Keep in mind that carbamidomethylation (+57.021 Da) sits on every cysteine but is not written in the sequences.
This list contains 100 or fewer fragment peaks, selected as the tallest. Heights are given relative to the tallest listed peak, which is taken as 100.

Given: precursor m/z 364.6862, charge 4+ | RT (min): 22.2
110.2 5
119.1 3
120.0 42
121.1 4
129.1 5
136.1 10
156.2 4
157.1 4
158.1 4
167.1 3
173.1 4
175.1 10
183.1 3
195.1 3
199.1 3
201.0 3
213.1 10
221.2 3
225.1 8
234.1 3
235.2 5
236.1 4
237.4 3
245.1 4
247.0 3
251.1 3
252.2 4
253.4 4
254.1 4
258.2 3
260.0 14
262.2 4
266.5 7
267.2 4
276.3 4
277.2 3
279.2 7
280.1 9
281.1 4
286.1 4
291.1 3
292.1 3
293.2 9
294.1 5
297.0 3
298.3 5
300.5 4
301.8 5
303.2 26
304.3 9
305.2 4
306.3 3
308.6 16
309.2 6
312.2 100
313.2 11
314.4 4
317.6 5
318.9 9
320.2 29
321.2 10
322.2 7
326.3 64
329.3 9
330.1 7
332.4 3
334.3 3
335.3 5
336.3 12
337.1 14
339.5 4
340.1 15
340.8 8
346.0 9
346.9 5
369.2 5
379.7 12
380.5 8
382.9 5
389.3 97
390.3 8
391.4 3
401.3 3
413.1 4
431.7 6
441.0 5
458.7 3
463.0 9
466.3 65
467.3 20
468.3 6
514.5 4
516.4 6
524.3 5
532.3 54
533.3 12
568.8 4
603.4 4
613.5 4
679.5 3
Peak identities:
110.2 immonium H
120.0 immonium F
136.1 immonium Y
175.1 y1
260.0 y6+++
303.2 b2-NH3 or y7-H2O+++
312.2 y2
320.2 b2
340.1 b5++
379.7 b6-H2O++ or y9+++
389.3 y6++ or a3
463.0 y7++
524.3 y4
532.3 b4
533.3 b4 iso1
Assignment: YRPDFPRPDHR
P(correct): 0.99
PTMs: none; Elemental formula: C65H94N22O17; Matched intensity: 43%; Cleavages seen: 6 of 10; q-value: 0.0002; Measured neutral mass: 1454.716 Da; Order not shown by the fragments: Y1-R2, P3-D4, P6-R7, P8-D9

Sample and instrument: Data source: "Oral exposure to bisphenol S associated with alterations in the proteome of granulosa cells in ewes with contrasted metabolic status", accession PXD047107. The origin of the sample is Ovis aries. Experimental condition: strain: Ile-de-France; material: granulosa cells from preovulatory follicles; fraction: gel band 1. enzyme=trypsin. Acquisition was done on LTQ Orbitrap Velos. Fragment m/z values are accurate only to about 0.5.